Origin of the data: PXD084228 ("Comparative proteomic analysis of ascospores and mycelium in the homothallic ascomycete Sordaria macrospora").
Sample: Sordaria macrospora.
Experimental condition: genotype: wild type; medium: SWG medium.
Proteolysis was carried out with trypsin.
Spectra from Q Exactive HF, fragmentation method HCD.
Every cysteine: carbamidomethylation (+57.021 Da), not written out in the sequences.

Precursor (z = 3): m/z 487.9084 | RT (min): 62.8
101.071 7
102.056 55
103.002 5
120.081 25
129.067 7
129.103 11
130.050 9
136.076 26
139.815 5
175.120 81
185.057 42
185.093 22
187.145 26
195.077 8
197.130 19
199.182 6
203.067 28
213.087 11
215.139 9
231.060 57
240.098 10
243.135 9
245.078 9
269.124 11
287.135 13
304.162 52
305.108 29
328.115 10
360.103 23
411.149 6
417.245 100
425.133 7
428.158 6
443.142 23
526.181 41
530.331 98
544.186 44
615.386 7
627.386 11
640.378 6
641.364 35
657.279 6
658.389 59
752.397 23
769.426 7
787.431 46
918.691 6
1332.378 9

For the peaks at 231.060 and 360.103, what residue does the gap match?
For a gap of 129.043, the match is glutamate (E), with residue mass 129.043.

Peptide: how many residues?
It contains 12 residues.

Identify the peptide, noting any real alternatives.
DDETTIEQLIER (very strong, 99%)

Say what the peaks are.
417.245,y3
530.331,y4
175.120,y1
658.389,y5
231.060,b2
102.056,imm E
304.162,y2
787.431,y6
544.186,b5-H2O
641.364,y5-NH3
203.067,a2
187.145,int(TI-CO)
360.103,b3
443.142,b4-H2O
197.130,int(TI-H2O)
287.135,y2-NH3
215.139,int(TI)
243.135,int(IE)
245.078,int(DE)
769.426,y6-H2O
101.071,imm Q
640.378,y5-H2O
657.279,b6-H2O

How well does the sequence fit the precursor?
The error is +2.7 ppm relative to the theoretical m/z of 487.9071.

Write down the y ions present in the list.
y1, y2, y3, y4, y5 and y6.

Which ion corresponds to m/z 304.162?
m/z 304.162 is assigned as y2, that is, the last 2 residues (ER), charge 1+.